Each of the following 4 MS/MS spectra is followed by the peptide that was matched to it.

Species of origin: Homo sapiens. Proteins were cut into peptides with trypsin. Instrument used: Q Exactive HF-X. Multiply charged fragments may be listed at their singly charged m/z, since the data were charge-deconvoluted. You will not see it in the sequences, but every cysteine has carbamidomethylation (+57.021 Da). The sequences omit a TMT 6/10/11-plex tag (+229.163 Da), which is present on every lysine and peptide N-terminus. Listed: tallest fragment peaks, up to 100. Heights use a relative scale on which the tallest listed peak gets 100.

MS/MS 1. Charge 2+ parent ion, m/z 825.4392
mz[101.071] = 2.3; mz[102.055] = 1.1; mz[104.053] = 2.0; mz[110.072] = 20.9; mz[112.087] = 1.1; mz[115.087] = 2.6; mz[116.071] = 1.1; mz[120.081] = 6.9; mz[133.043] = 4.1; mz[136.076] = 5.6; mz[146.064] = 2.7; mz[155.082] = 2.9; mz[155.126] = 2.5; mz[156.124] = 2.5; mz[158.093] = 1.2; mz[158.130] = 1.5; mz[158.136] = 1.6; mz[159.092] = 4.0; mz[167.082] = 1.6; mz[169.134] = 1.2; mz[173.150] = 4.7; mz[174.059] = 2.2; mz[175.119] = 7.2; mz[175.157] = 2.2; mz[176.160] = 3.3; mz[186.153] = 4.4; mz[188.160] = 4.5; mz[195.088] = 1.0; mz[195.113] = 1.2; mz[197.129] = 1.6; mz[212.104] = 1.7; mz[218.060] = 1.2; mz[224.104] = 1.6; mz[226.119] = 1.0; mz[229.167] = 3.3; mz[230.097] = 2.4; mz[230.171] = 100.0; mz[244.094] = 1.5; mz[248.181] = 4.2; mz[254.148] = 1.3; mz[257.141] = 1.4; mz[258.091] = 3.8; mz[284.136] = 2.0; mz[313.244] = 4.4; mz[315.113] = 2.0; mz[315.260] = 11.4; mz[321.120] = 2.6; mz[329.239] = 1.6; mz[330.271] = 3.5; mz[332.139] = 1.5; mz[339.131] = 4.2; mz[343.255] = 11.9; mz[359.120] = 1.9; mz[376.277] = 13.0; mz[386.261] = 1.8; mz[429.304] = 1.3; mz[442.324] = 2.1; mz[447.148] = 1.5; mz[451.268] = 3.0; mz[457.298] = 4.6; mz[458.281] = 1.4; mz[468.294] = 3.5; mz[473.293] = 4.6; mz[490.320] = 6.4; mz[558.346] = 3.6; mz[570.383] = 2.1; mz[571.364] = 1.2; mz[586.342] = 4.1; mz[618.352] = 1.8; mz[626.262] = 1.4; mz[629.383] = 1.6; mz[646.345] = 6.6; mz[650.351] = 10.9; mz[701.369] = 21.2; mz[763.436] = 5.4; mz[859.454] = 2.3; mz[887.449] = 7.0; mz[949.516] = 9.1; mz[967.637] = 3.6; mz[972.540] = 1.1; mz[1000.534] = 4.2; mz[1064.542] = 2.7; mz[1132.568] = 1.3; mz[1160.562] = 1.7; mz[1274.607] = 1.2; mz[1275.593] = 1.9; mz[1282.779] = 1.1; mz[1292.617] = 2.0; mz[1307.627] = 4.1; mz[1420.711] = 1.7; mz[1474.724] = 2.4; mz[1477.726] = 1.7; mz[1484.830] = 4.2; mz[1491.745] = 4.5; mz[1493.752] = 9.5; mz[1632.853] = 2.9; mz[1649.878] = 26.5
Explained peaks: 230.171 (cleaved tag); 1649.878 (parent); 701.369 (b_4); 376.277 (y_1); 343.255 (b_1); 315.260 (a_1); 650.351 (y_3); 949.516 (y_5); 887.449 (b_5); 490.320 (y_2); 763.436 (y_4); 457.298 (b_2); 473.293 (y_2-NH3); 1000.534 (b_6); 133.043 (imm C(cam)); 586.342 (b_3); 1307.627 (y_8); 159.092 (imm W); 558.346 (a_3); 1064.542 (y_6); 859.454 (a_5); 359.120 (int(NED)); 1160.562 (b_7); 429.304 (a_2); 1132.568 (a_7); 1274.607 (b_8); 972.540 (a_6); 102.055 (imm E)
Sequence: INEDWLCNK
How sure: very strong, 99%
Bond coverage: 8 of 8
Protein: RNA-binding protein 10 (RBM10, P98175)
Residues whose order the peaks leave open: none

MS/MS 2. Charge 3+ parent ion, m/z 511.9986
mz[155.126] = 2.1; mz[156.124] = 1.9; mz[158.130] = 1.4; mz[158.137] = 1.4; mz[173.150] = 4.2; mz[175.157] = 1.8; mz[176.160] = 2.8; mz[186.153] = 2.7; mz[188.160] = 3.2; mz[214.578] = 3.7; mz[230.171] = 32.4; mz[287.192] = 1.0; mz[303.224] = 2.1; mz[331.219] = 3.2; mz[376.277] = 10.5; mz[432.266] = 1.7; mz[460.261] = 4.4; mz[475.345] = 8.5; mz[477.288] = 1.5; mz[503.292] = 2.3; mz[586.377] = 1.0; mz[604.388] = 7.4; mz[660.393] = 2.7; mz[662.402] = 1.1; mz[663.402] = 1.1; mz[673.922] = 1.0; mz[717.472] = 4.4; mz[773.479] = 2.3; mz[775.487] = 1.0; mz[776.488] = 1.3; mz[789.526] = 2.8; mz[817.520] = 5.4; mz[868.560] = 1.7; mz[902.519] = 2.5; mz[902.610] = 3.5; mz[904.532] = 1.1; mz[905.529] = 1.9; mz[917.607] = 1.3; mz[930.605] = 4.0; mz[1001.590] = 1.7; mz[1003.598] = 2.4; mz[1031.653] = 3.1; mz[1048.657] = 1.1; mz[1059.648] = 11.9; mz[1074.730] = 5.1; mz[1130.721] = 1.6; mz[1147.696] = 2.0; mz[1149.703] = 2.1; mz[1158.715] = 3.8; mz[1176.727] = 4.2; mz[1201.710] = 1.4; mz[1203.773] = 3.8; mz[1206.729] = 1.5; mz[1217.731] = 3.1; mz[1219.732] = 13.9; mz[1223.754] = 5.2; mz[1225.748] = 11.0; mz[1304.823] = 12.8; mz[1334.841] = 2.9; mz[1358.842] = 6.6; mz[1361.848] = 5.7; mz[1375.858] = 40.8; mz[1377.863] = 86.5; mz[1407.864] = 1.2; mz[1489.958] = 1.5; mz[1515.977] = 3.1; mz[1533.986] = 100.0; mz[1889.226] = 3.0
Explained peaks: 1533.986 (parent); 230.171 (cleaved tag); 1059.648 (b_5); 376.277 (y_1); 475.345 (y_2); 604.388 (y_3); 817.520 (b_3); 1074.730 (y_5); 717.472 (y_4); 460.261 (b_2); 930.605 (b_4); 1203.773 (y_6); 1158.715 (b_6); 902.610 (a_4); 331.219 (b_1); 1031.653 (a_5); 789.526 (a_3); 303.224 (a_1); 432.266 (a_2); 1130.721 (a_6); 586.377 (y_3-H2O)
Sequence: TEKIEVK
How sure: very strong, 99%
Bond coverage: 6 of 6
Protein: Large ribosomal subunit protein mL39 (MRPL39, Q9NYK5)
Residues whose order the peaks leave open: none

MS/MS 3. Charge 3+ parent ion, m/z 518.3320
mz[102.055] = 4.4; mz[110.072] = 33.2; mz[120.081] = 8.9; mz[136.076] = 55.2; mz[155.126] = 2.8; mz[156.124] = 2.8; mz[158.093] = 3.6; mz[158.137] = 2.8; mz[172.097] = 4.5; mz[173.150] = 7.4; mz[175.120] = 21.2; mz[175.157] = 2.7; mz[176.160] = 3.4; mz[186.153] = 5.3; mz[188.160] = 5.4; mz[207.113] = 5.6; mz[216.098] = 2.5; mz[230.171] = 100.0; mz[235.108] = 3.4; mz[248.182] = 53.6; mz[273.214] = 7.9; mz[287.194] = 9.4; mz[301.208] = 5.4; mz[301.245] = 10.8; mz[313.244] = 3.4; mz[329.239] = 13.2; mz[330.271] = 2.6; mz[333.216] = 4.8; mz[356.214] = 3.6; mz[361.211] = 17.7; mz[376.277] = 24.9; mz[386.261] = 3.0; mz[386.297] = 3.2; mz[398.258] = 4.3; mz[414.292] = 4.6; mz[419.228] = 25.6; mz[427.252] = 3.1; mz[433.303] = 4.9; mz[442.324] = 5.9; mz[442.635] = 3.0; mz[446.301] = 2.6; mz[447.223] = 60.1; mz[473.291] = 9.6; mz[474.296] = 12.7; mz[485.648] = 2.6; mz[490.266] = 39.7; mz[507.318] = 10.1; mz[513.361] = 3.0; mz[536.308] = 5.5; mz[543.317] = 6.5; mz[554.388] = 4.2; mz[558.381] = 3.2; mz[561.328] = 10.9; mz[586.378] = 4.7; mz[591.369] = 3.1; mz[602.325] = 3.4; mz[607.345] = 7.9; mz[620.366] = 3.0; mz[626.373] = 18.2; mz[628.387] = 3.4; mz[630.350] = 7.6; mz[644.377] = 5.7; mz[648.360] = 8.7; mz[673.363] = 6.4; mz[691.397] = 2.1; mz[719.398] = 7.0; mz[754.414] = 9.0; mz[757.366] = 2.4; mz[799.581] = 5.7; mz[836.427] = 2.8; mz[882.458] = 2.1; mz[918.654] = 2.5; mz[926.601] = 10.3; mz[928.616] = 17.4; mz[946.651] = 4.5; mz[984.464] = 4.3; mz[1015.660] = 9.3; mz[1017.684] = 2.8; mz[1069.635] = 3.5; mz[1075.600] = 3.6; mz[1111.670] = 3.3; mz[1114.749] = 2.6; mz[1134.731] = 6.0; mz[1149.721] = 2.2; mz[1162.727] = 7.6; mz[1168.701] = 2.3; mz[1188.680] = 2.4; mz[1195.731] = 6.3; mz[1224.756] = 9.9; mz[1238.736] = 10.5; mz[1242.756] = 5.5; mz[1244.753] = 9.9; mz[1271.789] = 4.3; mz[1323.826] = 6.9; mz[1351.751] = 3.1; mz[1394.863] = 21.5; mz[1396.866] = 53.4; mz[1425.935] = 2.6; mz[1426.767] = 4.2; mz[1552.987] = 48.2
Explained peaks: 230.171 (cleaved tag); 1552.987 (parent); 376.277 (y_1); 329.239 (b_1); 301.245 (a_1); 1224.756 (y_6); 754.414 (y_4); 120.081 (imm F); 607.345 (y_3); 442.324 (b_2); 799.581 (b_3); 536.308 (y_2); 946.651 (b_4); 1111.670 (y_5); 1017.684 (b_5); 918.654 (a_4)
Sequence: VLKFACK
How sure: strong, 90%
Bond coverage: 6 of 6
Protein: Melanoma-associated antigen D2 (MAGED2, Q9UNF1)
Residues whose order the peaks leave open: none

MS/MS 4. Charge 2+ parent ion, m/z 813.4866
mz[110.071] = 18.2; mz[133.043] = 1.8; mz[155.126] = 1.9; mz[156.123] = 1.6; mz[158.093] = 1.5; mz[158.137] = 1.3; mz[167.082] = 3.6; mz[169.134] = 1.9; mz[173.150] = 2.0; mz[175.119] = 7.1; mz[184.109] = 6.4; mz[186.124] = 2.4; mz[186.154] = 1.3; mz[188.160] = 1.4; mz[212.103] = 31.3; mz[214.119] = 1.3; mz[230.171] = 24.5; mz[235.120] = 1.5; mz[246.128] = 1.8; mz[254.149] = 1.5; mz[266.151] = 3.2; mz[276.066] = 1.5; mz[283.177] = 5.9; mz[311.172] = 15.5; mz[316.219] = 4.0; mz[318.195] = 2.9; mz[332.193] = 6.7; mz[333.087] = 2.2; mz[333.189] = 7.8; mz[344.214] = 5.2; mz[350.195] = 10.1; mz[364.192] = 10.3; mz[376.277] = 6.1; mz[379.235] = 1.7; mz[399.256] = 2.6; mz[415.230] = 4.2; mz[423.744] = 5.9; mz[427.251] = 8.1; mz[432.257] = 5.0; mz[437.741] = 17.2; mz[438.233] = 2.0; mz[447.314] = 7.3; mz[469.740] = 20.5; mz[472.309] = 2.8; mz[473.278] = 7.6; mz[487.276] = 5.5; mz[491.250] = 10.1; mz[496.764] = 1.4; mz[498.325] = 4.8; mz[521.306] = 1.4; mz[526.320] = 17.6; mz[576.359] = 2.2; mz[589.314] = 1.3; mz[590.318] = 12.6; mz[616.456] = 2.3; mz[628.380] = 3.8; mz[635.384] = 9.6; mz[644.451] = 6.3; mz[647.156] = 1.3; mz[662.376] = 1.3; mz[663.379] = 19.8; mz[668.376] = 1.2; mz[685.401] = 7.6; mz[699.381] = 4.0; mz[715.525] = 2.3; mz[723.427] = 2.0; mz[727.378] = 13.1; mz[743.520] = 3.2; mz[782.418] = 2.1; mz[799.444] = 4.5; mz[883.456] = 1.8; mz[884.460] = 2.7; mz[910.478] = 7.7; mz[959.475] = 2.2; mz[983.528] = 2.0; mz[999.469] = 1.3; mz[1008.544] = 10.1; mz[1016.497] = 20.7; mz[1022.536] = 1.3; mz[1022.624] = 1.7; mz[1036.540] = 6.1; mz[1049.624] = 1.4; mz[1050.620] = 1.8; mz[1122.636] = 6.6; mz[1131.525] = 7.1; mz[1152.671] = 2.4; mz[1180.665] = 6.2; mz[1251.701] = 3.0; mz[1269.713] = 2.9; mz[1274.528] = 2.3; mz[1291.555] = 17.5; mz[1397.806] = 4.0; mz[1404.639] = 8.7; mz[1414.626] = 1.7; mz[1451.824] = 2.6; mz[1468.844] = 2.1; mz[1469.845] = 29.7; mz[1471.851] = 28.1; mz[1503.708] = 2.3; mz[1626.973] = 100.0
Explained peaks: 230.171 (cleaved tag); 447.314 (y_2); 644.451 (b_2); 376.277 (y_1); 743.520 (b_3); 616.456 (a_2); 715.525 (a_3); 576.359 (y_3); 723.427 (y_4); 1050.620 (b_5); 883.456 (y_5); 133.043 (imm C(cam)); 1022.624 (a_5)
Sequence: GKVCFEAK
How sure: strong, 90%
Bond coverage: 6 of 7
Protein: Heterogeneous nuclear ribonucleoprotein U-like protein 2 (HNRNPUL2, Q1KMD3)
Residues whose order the peaks leave open: G1-K2